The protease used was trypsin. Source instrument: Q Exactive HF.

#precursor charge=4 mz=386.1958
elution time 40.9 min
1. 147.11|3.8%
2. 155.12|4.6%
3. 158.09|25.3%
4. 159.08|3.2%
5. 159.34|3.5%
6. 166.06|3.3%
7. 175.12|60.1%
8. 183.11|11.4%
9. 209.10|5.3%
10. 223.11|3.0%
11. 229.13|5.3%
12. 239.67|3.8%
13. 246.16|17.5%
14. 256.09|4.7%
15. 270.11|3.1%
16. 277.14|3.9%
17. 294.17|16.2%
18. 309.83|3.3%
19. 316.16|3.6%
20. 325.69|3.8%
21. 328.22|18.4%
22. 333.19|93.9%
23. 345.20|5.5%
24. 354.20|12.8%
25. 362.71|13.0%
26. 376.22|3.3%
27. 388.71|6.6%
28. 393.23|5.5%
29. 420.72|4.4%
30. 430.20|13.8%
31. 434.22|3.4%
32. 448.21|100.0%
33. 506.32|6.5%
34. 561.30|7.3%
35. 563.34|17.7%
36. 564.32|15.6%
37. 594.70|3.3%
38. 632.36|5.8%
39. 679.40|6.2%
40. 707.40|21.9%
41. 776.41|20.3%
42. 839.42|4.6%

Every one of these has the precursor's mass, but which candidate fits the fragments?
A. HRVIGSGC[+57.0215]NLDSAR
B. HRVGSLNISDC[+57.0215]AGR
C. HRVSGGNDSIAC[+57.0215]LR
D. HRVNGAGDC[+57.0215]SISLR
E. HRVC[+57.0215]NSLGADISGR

HRVIGSGC[+57.0215]NLDSAR, choice A.

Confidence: 99%
Assignments:
y1-NH3+ 158.09
internal-SA 159.08
y1+ 175.12
y2-NH3+ 229.13
y2+ 246.16
b2-NH3+ 277.14
b2+ 294.17
y3-NH3+ 316.16
b6++ 325.69
y3+ 333.19
b7-H2O++ 345.20
b7++ 354.20
b3-NH3+ 376.22
b3+ 393.23
y4-H2O+ 430.20
b8++ 434.22
y4+ 448.21
b4+ 506.32
y5+ 561.30
b5+ 563.34
b6-H2O+ 632.36
a7+ 679.40
b7+ 707.40